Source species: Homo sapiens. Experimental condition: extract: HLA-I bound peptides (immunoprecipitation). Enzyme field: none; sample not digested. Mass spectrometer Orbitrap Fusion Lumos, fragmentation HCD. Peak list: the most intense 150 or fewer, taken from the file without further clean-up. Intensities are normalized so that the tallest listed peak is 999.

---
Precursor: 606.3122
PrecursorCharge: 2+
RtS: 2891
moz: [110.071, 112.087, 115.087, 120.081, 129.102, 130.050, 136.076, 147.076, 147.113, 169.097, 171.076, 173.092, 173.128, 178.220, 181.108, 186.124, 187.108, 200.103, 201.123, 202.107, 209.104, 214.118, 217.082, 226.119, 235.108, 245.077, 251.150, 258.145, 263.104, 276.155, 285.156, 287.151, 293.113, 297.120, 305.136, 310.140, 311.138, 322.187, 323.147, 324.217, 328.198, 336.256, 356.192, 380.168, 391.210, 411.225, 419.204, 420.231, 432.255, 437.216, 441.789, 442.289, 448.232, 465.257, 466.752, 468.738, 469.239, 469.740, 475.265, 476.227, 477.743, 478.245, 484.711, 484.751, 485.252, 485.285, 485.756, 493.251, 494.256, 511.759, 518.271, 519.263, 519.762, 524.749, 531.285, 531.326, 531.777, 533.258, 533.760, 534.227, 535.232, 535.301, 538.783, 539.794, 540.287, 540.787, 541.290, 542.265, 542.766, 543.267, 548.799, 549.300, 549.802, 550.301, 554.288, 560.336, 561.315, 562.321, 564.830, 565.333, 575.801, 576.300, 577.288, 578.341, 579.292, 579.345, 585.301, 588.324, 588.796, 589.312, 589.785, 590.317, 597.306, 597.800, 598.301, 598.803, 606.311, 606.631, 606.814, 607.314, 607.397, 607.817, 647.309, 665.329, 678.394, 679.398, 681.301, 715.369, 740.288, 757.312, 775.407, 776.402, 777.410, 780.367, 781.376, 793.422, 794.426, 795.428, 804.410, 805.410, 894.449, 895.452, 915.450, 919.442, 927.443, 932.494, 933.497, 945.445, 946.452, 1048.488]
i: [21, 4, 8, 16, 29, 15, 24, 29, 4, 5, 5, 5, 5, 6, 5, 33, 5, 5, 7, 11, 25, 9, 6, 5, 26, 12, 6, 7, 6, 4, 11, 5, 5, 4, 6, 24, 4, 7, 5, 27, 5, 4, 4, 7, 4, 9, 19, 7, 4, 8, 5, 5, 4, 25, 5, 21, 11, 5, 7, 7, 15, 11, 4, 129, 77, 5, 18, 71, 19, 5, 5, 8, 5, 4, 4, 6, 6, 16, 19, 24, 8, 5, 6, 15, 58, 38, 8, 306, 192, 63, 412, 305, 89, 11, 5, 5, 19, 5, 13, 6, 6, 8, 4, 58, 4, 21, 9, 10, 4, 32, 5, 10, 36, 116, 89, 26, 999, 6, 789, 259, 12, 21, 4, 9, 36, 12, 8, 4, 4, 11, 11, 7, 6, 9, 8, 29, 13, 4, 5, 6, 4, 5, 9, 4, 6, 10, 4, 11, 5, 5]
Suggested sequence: DFRDFVREK
Certainty: 0.99
Chemical formula: C54H82N16O16
Share of listed intensity explained: 68%
Bond coverage: 8 of 8
Species: Homo sapiens
Observed mass: 1210.610 Da
Fragment ions: 112.087 [imm(R-NH3)] | 120.081 [imm(F)] | 129.102 [y1-H2O] | 147.113 [y1] | 235.108 [a2] | 258.145 [y2-H2O] | 263.104 [b2] | 276.155 [y2] | 391.210 [a3] | 419.204 [b3] | 432.255 [y3] | 466.752 [y7-NH3²⁺] | 468.738 [b7²⁺] | 469.239 [b7²⁺+i] | 469.740 [b7²⁺+2i] | 475.265 [y7²⁺] | 518.271 [RDFV internal] | 524.749 [b8-NH3²⁺] | 531.326 [y4] | 533.258 [b8²⁺] | 533.760 [b8²⁺+i] | 534.227 [b4] | 535.232 [b4+i] | 539.794 [y8-H2O²⁺] | 540.287 [y8-NH3²⁺] | 540.787 [y8-NH3²⁺+i] | 541.290 [y8-NH3²⁺+2i] | 548.799 [y8²⁺] | 549.300 [y8²⁺+i] | 549.802 [y8²⁺+2i] | 550.301 [y8²⁺+3i] | 597.306 [precursor-H2O²⁺] | 597.800 [precursor-NH3²⁺] | 598.301 [precursor-NH3²⁺+i] | 598.803 [precursor-NH3²⁺+2i] | 606.311 [precursor²⁺] | 606.814 [precursor²⁺+i] | 607.314 [precursor²⁺+2i] | 607.817 [precursor²⁺+3i] | 678.394 [y5] | 679.398 [y5+i] | 681.301 [b5] | 775.407 [y6-H2O] | 780.367 [b6] | 781.376 [b6+i] | 793.422 [y6] | 794.426 [y6+i] | 795.428 [y6+2i] | 919.442 [b7-NH3] | 932.494 [y7-NH3] | 933.497 [y7-NH3+i] | 1048.488 [b8-NH3]